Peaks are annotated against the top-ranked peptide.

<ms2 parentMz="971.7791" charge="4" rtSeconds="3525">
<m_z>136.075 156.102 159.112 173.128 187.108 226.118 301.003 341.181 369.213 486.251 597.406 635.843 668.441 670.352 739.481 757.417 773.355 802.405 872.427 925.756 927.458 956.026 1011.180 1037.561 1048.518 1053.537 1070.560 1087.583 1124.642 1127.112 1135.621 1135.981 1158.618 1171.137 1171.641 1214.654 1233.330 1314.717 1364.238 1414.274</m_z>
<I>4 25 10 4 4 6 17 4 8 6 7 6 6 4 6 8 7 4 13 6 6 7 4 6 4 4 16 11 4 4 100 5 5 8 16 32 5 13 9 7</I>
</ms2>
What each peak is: y5+ at 597.406, y6+ +A at 668.441, y7+ +A at 739.481, y10+ +EQQ at 1124.642, y17++ at 956.026, y18++ +Y at 1037.561, y20++ +PV at 1135.621, y20+++ at 757.417, y21++ +A at 1171.137, y22++ +S at 1214.654, y23++ +K[Lactyl] at 1314.717, y24++ +V at 1364.238, y32+++ at 1233.330, b2+ +SV at 187.108, y20-NH3++ at 1127.112, a2+ at 159.112, internal PQ at 226.118, internal PQYQQQ at 773.355, Y immonium at 136.075, y21++ iso1 at 1171.641
Top hit: SVPQYQQQVVVK[Lactyl]SAPVYSQVHHVVEQQAAPVLLR
Reliability: low, 40%
Neutral mass: 3883.087 Da

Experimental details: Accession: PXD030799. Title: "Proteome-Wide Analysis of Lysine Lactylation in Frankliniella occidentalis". The sample originates from Frankliniella sp. BIOUG14947-G11. Sample details: material: whole insect; extract: anti-lactyllysine immunoaffinity enrichment. Proteins were proteolysed with trypsin. Instrument: Q Exactive HF; fragmentation: HCD.